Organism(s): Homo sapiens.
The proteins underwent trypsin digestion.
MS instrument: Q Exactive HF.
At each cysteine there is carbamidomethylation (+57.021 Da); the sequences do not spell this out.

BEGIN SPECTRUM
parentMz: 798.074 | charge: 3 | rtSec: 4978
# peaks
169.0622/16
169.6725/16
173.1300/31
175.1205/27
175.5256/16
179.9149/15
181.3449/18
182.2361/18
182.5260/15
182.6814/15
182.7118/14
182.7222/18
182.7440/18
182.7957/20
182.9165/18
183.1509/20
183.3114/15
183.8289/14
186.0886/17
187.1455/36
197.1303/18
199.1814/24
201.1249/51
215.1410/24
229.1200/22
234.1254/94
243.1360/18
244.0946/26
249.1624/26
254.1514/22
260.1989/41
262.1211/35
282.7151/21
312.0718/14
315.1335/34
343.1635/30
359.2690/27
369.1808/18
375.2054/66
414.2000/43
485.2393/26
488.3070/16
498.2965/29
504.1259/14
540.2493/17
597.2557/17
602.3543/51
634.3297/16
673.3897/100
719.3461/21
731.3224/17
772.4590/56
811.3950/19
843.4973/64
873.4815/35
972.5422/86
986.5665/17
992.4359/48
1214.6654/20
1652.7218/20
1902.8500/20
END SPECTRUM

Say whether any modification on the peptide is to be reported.
None.

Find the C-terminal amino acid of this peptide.
K, that is, lysine.

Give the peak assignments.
[(260.1989, "y2"), (359.2690, "y3"), (488.3070, "y4"), (602.3543, "y5"), (673.3897, "y6"), (772.4590, "y7"), (843.4973, "y8"), (972.5422, "y9"), (262.1211, "b2"), (375.2054, "b3"), (719.3461, "b6"), (992.4359, "b9"), (234.1254, "a2"), (173.1300, "SI-CO internal"), (186.0886, "AN internal"), (187.1455, "LT-CO internal"), (197.1303, "LT-H2O internal"), (201.1249, "SI internal"), (215.1410, "LT internal"), (229.1200, "DL internal"), (243.1360, "IE internal"), (244.0946, "QD internal"), (315.1335, "ANE internal"), (343.1635, "NEV internal"), (414.2000, "VANE internal")]

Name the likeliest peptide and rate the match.
NFLTQDSADLDSIEAVANEVLK
Posterior probability: 99%

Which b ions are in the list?
b2, b3, b6 and b9.

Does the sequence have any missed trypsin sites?
It has none.

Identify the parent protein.
Laminin subunit beta-1 (LAMB1, P07942), residues 1509 to 1530.

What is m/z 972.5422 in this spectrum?
m/z 972.5422 corresponds to y9, i.e. the last 9 residues (EAVANEVLK), charge 1+.